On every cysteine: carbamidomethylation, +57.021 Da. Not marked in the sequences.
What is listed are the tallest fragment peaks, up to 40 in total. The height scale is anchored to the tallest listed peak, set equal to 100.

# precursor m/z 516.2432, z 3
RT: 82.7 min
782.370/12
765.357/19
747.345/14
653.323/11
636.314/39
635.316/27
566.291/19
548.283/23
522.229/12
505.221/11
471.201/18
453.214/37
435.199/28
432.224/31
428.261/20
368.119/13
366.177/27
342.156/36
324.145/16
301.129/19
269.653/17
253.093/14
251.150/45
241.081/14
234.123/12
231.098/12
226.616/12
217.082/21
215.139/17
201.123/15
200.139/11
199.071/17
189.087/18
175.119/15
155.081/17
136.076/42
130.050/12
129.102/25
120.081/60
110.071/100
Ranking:
* LHDSISEEGFHYL: near certain
Theoretical neutral mass: 1545.7100 Da | Mass error: -1.4 ppm | Intensity explained: 76% | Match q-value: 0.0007 | Residues whose order the peaks leave open: L1-H2, G9-F10, H11-L13
Matched peaks:
- imm(H), 110.07
- imm(F), 120.08
- imm(Y), 136.08
- SE-CO internal, 189.09
- SE-H2O internal, 199.07
- SI internal, 201.12
- SE internal, 217.08
- b2+, 251.15
- HD internal, 253.09
- HY internal, 301.13
- GFH internal, 342.16
- b3+, 366.18
- y3+, 432.22
- b4-H2O+, 435.20
- b4+, 453.21
- EGFH internal, 471.20
- GFHY internal, 505.22
- b5-H2O+, 548.28
- b5+, 566.29
- b6-H2O+, 635.32
- y5+, 636.31
- b6+, 653.32
- y6-H2O+, 747.35
- y6+, 765.36
- b7+, 782.37

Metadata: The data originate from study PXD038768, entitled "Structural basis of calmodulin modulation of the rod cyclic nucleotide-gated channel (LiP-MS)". Sampled organism(s): Bos taurus. Conditions of this sample: material: rod outer segment membranes. Digested with trypsin. Spectra were recorded on Orbitrap Exploris 480 using HCD fragmentation.